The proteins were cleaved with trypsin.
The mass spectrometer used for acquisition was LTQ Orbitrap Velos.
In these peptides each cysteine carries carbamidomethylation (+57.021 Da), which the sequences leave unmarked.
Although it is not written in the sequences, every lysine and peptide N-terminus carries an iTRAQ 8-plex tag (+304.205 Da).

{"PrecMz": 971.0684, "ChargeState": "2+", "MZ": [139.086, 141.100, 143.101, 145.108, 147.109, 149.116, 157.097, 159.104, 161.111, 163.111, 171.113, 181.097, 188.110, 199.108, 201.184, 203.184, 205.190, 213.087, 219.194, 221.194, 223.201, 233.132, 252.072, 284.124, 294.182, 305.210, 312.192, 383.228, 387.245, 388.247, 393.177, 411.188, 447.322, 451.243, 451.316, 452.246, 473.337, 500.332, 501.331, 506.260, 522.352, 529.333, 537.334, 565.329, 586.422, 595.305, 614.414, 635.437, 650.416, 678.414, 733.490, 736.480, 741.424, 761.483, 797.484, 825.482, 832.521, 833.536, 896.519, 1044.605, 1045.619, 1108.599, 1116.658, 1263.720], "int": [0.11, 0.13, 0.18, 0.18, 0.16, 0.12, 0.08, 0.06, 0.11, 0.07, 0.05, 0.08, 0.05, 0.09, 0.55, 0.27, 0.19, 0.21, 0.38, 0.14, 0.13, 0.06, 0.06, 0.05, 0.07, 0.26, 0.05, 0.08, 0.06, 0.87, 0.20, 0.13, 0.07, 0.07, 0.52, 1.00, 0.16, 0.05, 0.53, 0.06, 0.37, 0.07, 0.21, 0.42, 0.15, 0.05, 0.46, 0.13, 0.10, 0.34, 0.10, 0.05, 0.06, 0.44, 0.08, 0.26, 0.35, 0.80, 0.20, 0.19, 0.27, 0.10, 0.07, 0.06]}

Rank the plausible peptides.
M(ox)IIFAPN(deam)PTIAK (fairly high, 95%)

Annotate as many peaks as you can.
{"451.316": "y1", "522.352": "y2", "635.437": "y3", "736.480": "y4", "833.536": "y5", "1045.619": "y7", "1116.658": "y8", "1263.720": "y9", "452.246": "b1", "565.329": "b2", "678.414": "b3", "825.482": "b4", "896.519": "b5", "1108.599": "b7", "501.331": "b2-CH4SO", "614.414": "b3-CH4SO", "761.483": "b4-CH4SO", "832.521": "b5-CH4SO", "1044.605": "b7-CH4SO", "537.334": "a2", "650.416": "a3", "797.484": "a4", "284.124": "internal-APN(deam)", "294.182": "internal-PTI-H2O", "312.192": "internal-PTI", "383.228": "internal-PTIA", "411.188": "internal-PN(deam)PT", "595.305": "internal-PN(deam)PTIA", "305.210": "tag ion"}

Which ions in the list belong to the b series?
b1, b2, b3, b4, b5 and b7.

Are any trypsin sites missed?
Missed cleavages: none.